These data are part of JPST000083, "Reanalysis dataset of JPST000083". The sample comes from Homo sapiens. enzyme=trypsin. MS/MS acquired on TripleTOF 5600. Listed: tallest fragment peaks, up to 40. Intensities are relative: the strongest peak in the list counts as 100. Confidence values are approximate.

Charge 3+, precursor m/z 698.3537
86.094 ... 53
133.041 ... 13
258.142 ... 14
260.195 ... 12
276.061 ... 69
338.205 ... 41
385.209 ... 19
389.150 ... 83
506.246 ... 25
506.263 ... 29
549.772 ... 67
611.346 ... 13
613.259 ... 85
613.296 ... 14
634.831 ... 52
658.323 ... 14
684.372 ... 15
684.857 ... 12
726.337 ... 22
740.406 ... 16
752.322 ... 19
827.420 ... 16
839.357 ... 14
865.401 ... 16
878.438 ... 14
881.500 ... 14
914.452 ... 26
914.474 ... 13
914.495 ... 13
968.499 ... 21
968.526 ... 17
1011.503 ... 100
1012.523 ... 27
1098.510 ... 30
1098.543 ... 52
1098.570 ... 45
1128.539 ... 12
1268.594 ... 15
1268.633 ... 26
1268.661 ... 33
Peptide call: [-17.0265]-QLLC[+57.0215]DLVGISPSSEHDVLK (confidence 0.99)
Calculated monoisotopic mass: 2092.0511 Da | Cleavages seen: 11 of 18 | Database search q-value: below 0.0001 | Protein: Alpha-aminoadipic semialdehyde synthase, mitochondrial (AASS, Q9UDR5) | Species: Homo sapiens | Order taken from the database: Q1-L3, C4-D5, G8-I9, H15-V17, L18-K19
Labelled peaks: L/I immonium at 86.094 | C(cam) immonium at 133.041 | int. GIS at 258.142 | y2 at 260.195 | int. C[+57.0215]D at 276.061 | b3 at 338.205 | int. DLVG at 385.209 | y9 2+ at 506.263 | y10 2+ at 549.772 | y5 at 611.346 | b5 at 613.259 | y12 2+ at 634.831 | y13 2+ at 684.372 | b6 at 726.337 | y6 at 740.406 | y7 at 827.420 | b8-NH3 at 865.401 | y16 2+ at 878.438 | y8 at 914.452 | y9 at 1011.503 | y10 at 1098.543 | y12 at 1268.661